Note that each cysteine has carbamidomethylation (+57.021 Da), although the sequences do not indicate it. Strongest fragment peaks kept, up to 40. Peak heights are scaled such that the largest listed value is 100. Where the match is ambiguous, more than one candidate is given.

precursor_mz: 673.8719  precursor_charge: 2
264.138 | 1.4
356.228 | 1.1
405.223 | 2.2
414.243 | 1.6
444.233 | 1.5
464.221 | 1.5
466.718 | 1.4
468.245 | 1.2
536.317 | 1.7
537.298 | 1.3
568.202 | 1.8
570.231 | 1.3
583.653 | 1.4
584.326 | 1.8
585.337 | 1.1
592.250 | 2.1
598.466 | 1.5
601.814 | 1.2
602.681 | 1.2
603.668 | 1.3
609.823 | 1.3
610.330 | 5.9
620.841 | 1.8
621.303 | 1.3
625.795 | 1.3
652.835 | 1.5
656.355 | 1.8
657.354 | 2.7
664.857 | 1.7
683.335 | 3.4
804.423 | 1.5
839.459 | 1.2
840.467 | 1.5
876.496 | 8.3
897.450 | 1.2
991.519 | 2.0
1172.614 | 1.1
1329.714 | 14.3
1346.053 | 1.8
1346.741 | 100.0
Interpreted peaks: 356.228 -> b3, 536.317 -> y4, 609.823 -> y10^2+, 664.857 -> precursor-18^2+, 683.335 -> b6, 876.496 -> y7, 991.519 -> y8, 1172.614 -> b10, 1346.741 -> precursor
Best match: KQVDPDKTLFR (0.90)
Precursor error: -4.6 ppm; Cleavages seen: 6 of 10; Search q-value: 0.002; Protein match: Penicillin-binding protein (CCNA_02190, A0A0H3CA22); Position in protein: 144-154; Taxon: Caulobacter vibrioides; Measured neutral mass: 1345.729 Da

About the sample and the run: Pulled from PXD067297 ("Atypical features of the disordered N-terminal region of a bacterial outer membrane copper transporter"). organism=Caulobacter vibrioides NA1000. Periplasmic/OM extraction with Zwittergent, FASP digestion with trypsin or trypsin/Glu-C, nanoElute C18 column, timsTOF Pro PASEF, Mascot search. Experimental condition: strain: NA1000; medium: PYE. For digestion, trypsin was used. Analysis was carried out on timsTOF Pro.